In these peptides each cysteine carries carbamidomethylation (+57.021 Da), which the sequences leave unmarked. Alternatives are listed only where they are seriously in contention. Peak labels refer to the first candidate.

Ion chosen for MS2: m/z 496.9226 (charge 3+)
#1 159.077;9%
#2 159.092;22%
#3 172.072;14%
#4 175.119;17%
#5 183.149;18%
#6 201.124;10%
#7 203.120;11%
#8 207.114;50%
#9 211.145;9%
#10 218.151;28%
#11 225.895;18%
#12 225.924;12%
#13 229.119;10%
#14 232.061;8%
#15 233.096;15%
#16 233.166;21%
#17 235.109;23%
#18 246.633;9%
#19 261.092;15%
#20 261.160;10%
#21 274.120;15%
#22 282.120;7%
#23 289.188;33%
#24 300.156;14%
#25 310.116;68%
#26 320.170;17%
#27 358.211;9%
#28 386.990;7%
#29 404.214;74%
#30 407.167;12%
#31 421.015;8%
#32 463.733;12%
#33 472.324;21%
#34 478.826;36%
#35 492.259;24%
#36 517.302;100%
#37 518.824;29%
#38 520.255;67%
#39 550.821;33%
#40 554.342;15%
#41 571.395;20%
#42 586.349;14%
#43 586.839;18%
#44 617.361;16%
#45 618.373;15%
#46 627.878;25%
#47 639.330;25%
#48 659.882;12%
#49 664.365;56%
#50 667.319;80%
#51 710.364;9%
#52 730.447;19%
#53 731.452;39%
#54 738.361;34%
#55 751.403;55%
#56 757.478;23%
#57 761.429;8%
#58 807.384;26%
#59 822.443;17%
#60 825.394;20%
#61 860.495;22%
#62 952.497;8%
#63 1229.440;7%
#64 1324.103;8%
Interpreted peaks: 218.151: y2 | 289.188: y3 | 404.214: y4 | 517.302: y5 | 664.365: y6 | 751.403: y7 | 822.443: y8 | 310.116: b3 | 407.167: b4 | 520.255: b5 | 667.319: b6 | 738.361: b7 | 825.394: b8 | 201.124: y2-NH3 | 807.384: b8-H2O | 282.120: a3 | 492.259: a5 | 639.330: a6 | 710.364: a7 | 159.077: int(AS) | 183.149: int(PL-CO) | 207.114: int(SF-CO) | 211.145: int(PL) | 229.119: int(ID) | 233.166: int(LF-CO) | 235.109: int(SF) | 261.160: int(LF) | 300.156: int(IDA)
Peptide call: DGHPLFASFIDAAK, high
Calculated monoisotopic mass: 1487.7409 Da | Matched intensity: 60% | Precursor neutral mass: 1487.746 Da

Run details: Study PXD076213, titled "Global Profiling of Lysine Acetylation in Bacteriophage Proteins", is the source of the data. The proteins had been digested by trypsin. Instrument: Q Exactive HF; fragmentation: HCD.